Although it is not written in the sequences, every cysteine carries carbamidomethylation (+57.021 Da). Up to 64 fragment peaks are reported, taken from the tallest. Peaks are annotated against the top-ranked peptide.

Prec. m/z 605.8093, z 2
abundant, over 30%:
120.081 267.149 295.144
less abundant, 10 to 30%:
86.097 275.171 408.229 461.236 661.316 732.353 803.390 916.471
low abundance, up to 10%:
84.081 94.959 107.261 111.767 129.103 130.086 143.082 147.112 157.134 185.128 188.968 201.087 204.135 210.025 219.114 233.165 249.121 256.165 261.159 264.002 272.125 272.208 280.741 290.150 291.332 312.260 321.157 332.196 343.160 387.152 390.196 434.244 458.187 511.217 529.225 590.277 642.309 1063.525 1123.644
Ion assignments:
* 84.08 = immonium K-NH3
* 86.10 = immonium L/I
* 120.08 = immonium F
* 129.10 = y1-H2O
* 130.09 = y1-NH3
* 143.08 = internal-AA
* 147.11 = y1
* 157.13 = internal-LA-CO
* 185.13 = internal-LA
* 201.09 = internal-AE
* 204.14 = y2
* 233.17 = internal-FL-CO
* 256.17 = internal-LAA
* 261.16 = internal-FL
* 267.15 = a2
* 272.13 = internal-AAE
* 275.17 = y3
* 295.14 = b2
* 332.20 = internal-FLA
* 343.16 = internal-AAAE
* 387.15 = internal-AEAD
* 390.20 = y4
* 408.23 = b3
* 461.24 = y5
* 590.28 = y6
* 661.32 = y7
* 732.35 = y8
* 803.39 = y9
* 916.47 = y10
Interpretation: FFLAAAEADAGK - almost certain
Mods: none | Chemical formula: C56H83N13O17 | Calculated mass: 1209.6030 Da | Precursor error: +0.9 ppm | Explained intensity: 92% | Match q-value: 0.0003 | Protein: Small ribosomal subunit protein uS3 C-terminal domain-containing protein (CHLRE_11g467702v5, A0A2K3D7R0) | Protein positions: 184-195 | Protein's organism: Chlamydomonas reinhardtii | Order not fixed by the main ion series: none

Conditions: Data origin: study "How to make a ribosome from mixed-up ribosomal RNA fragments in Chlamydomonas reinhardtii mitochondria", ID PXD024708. Species of origin: Chlamydomonas reinhardtii. enzyme=trypsin. MS used: Q Exactive.